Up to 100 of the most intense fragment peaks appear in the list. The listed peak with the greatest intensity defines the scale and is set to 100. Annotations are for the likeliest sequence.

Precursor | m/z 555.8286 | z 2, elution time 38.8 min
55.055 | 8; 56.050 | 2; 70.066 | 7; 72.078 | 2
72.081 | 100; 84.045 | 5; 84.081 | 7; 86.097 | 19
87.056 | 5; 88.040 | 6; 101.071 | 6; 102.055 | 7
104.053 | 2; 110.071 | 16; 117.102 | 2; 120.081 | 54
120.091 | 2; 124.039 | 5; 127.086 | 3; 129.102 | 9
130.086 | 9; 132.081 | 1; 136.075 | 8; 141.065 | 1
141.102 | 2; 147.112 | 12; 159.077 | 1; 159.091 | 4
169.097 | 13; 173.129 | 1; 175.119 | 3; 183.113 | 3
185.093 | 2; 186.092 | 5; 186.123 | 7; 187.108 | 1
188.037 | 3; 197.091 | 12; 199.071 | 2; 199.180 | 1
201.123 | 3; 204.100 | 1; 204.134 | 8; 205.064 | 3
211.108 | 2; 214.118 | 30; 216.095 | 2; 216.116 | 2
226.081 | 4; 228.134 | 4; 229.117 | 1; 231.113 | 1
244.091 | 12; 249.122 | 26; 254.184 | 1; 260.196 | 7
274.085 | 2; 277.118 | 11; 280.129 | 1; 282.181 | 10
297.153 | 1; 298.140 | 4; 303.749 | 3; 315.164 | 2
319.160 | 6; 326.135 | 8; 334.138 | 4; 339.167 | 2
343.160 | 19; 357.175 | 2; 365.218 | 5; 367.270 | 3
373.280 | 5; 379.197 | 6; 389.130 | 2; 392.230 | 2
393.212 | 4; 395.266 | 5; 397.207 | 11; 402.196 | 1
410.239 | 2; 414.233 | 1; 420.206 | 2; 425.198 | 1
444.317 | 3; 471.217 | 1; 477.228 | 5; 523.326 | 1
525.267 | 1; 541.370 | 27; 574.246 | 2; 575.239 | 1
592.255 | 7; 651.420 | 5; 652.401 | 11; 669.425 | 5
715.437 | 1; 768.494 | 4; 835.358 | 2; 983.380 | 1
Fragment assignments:
- Imm-P, 70.066
- Imm-V, 72.081
- Imm-E-H2O, 84.045
- Imm-K-NH3, 84.081
- Imm-L/I, 86.097
- Imm-N, 87.056
- Imm-Q, 101.071
- Imm-E, 102.055
- y1-H2O, 129.102
- y1-NH3, 130.086
- internal PA-CO, 141.102
- y1, 147.112
- internal PA, 169.097
- a2, 186.123
- b2-NH3, 197.091
- internal EV-CO, 201.123
- internal EV-H2O, 211.108
- b2, 214.118
- internal NE-CO, 216.095
- internal NE-H2O, 226.081
- internal VQ, 228.134
- internal EV, 229.117
- internal NE, 244.091
- y2, 260.196
- internal PAL, 282.181
- internal QPA, 297.153
- a3, 315.164
- b3-NH3, 326.135
- internal EVQ-H2O, 339.167
- b3, 343.160
- internal EVQ, 357.175
- y3, 373.280
- internal PALI, 395.266
- internal QPAL, 410.239
- b4-NH3, 425.198
- y4, 444.317
- internal NEVQ, 471.217
- y5, 541.370
- y6-NH3, 652.401
- y6, 669.425
- y7, 768.494
Possible peptides: {"VNEVQPALIK": "almost certain"}
Mods: none; Calculated monoisotopic mass: 1109.6445 Da; Matched intensity: 59%; Backbone bonds with an ion: 8 of 9; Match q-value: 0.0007; Protein: Large ribosomal subunit protein uL5 (rplE, A0A3F3HBK9); Position in protein: 10-19; Species: Fructobacillus tropaeoli; Cleavage: one end was not made by the enzyme; Order taken from the database: V1-N2

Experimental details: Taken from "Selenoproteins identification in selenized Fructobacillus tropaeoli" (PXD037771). Sample origin: Fructobacillus tropaeoli. The sample: strain: CRL 2034; material: cell-free extract; medium: MRSf; time: 24 h growth; extract: size-exclusion chromatography selenium peak fraction, trypsin digest. The digesting enzyme was trypsin. Acquired on Q Exactive HF with HCD.